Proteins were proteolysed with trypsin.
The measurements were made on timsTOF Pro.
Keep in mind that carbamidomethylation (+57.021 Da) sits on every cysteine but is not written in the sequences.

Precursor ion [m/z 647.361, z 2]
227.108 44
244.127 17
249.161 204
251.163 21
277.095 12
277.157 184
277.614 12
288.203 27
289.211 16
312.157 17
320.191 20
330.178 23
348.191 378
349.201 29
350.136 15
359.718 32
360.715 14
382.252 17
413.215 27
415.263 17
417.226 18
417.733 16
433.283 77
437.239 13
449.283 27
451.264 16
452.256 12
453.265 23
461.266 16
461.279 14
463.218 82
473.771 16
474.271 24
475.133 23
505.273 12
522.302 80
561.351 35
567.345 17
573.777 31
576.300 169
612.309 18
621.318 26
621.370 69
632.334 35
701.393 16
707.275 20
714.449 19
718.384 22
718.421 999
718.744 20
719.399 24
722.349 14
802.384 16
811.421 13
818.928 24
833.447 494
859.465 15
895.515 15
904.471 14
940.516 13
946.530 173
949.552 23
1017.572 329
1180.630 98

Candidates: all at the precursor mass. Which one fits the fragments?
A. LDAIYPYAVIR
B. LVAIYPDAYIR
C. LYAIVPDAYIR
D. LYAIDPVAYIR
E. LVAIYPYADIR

D, i.e. LYAIDPVAYIR. Counting the matched b and y ions gives 6 for A, 4 for B, 12 for C, 16 for D and 3 for E.

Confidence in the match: 99%
Labelled peaks:
- 288.203: y2
- 451.264: y3
- 522.302: y4
- 621.370: y5
- 718.421: y6
- 359.718: y6^2
- 833.447: y7
- 417.226: y7^2
- 946.530: y8
- 473.771: y8^2
- 1017.572: y9
- 1180.630: y10
- 277.157: b2
- 348.191: b3
- 461.279: b4
- 576.300: b5
- 505.273: y4-NH3
- 701.393: y6-NH3
- 330.178: b3-H2O
- 249.161: a2
- 320.191: a3
- 433.283: a4
- 312.157: int DPV
- 463.218: int YAID